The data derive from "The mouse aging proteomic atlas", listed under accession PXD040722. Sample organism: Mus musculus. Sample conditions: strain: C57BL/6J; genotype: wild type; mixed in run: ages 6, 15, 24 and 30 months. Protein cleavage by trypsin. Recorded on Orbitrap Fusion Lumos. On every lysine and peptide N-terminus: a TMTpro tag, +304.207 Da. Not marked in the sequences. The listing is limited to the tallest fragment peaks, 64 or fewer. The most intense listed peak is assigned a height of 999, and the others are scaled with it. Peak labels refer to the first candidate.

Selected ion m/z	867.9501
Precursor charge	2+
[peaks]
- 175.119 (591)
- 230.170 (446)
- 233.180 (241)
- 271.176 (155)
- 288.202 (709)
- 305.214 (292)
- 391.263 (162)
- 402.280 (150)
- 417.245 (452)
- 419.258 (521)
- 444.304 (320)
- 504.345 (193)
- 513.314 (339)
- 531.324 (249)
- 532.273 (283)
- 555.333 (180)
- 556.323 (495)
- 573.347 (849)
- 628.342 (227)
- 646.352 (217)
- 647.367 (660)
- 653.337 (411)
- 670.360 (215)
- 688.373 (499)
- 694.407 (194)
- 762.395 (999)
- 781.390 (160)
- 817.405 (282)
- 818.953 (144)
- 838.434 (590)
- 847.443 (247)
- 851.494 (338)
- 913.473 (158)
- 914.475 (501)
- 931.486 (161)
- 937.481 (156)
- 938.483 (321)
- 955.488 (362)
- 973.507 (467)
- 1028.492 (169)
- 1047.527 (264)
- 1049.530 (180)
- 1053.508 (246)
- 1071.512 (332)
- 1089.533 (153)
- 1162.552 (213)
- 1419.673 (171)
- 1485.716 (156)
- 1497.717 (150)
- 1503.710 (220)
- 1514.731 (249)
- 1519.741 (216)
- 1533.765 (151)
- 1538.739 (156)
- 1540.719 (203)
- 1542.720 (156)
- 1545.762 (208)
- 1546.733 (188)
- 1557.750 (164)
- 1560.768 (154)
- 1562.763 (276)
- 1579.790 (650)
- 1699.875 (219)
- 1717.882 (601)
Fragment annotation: 175.12 = y1, 271.18 = y2-NH3, 288.20 = y2, 305.21 = intact tag, 391.26 = a1, 419.26 = b1, 444.30 = y3, 504.35 = a2, 555.33 = y4-H2O, 556.32 = y4-NH3, 573.35 = y4, 647.37 = b3, 670.36 = y5-H2O, 688.37 = y5, 762.40 = b4, 955.49 = y8-H2O, 973.51 = y8, 1047.53 = b7, 1071.51 = y9-NH3, 1162.55 = b8, 1560.77 = b11
Peptide candidates:
1. NLDDGIDDERLR, near certain
Mods: only the fixed ones | Formula: C65[13C]7H120N20[15N]2O27 | Calculated monoisotopic mass: 1733.8869 Da | Intensity explained: 44% | Bond coverage: 8 of 11 | Measured neutral mass: 1733.886 Da | Residues whose order the peaks leave open: L2-D3, G5-D7